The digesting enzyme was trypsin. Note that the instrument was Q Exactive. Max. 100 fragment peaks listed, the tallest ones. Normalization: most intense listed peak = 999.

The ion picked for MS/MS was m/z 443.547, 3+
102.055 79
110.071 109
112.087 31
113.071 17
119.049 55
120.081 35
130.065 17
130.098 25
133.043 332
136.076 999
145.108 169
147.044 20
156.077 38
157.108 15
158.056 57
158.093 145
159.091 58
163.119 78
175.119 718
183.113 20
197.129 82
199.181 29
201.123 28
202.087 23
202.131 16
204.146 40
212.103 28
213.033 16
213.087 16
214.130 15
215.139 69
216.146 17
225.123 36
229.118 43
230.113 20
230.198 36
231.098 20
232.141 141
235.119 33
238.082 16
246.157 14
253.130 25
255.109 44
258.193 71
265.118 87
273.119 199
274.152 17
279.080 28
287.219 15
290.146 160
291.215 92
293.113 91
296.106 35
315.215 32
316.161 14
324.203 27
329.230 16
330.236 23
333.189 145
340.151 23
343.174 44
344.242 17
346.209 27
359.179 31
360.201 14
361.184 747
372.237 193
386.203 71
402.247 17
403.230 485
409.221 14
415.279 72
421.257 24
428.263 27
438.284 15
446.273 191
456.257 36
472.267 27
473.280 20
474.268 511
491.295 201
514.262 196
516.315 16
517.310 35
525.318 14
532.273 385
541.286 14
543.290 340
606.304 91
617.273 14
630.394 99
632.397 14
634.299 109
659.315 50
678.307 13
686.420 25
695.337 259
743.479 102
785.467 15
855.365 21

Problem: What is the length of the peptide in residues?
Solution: 9 amino acid residues.

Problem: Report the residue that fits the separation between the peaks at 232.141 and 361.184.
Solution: With a residue mass of 129.043, glutamate (E) matches the gap of 129.043.

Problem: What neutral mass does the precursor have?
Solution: 1327.619 Da, from (m/z − 1.00728) × 3.

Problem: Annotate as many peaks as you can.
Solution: immonium Y = 136.076, b2 = 361.184, y1 = 175.119, b3 = 474.268, y3 = 403.230, y4 = 532.273, immonium C(cam) = 133.043, y5 = 695.337, y2-NH3 = 273.119, y4-H2O = 514.262, a3 = 446.273, cleaved tag = 145.108, y2 = 290.146, y1-NH3 = 158.093, a2 = 333.189, b1 = 232.141, b4 = 634.299, a4 = 606.304, int YE = 293.113, int YE-CO = 265.118, immonium E = 102.055, y3-NH3 = 386.203, b2-H2O = 343.174, int LD = 229.118, a1 = 204.146, b3-H2O = 456.257, immonium R-NH3 = 112.087, int LD-CO = 201.123, y6 = 855.365, y1-H2O = 157.108, y5-NH3 = 678.307

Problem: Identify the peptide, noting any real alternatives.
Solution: [+144.1021]-SELC[+57.0215]YELDR
How sure: 99%
Close rivals: none in contention

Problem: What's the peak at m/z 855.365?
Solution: The annotation at m/z 855.365 is y6, which stands for the last 6 residues (CYELDR), charge 1+.

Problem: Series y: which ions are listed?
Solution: y1, y2, y3, y4, y5 and y6.

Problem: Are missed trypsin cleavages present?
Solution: Missed sites: 0.